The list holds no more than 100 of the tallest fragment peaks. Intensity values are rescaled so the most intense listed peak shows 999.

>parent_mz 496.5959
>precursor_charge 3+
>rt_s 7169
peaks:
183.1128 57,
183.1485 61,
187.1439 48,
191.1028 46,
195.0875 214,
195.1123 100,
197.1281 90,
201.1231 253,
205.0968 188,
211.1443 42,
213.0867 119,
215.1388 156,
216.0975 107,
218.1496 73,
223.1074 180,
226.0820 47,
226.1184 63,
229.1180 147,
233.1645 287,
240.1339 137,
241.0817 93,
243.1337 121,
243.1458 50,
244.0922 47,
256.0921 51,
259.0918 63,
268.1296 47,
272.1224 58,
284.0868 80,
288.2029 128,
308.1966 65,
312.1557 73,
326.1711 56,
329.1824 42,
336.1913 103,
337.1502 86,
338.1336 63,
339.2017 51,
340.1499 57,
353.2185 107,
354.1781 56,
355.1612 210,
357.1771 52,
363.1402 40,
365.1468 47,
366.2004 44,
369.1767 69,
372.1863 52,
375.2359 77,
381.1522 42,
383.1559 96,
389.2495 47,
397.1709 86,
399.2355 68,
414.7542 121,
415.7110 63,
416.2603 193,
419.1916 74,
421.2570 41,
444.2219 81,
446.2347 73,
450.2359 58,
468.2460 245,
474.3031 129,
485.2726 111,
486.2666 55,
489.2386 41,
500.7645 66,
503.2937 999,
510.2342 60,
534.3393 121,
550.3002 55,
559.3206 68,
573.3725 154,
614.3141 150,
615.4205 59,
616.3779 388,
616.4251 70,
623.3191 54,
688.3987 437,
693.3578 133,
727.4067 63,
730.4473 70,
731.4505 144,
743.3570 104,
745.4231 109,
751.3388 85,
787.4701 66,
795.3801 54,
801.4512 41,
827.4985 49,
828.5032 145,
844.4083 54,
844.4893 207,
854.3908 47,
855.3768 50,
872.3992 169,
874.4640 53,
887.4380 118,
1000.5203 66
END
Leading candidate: KNELEEELSQLR
Posterior probability: 99%
Formula: C62H106N18O24
Error: +2.1 ppm
Explained intensity: 34%
Backbone bonds with an ion: 9 of 11
Protein match: Cell division protein ZapA (CT0732, Q8KEF7)
Protein positions: 63-74
Species: Chlorobaculum tepidum
Order not shown by the fragments: K1-N2, L11-R12
Peak labels: b2-NH3+ = 226.12, b2+ = 243.15, y2+ = 288.20, int. LSQ = 329.18, b3-H2O+ = 354.18, b3-NH3+ = 355.16, int. NEL = 357.18, b3+ = 372.19, y3-NH3+ = 399.24, y3+ = 416.26, b4-NH3+ = 468.25, b4+ = 485.27, y4-NH3+ = 486.27, y4+ = 503.29, b5+ = 614.31, y5+ = 616.38, y10++ = 623.32, y6-H2O+ = 727.41, b6+ = 743.36, y6+ = 745.42, a7+ = 844.41, b7-H2O+ = 854.39, b7-NH3+ = 855.38, b7+ = 872.40, y7+ = 874.46

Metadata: The origin of the sample is Chlorobaculum tepidum TLS. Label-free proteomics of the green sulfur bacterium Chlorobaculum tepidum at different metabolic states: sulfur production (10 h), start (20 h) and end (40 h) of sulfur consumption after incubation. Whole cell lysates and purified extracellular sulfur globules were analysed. The sample: material: whole cell lysate; time: 20 hours post incubation. Proteolysis was carried out with trypsin. Fragmentation by HCD.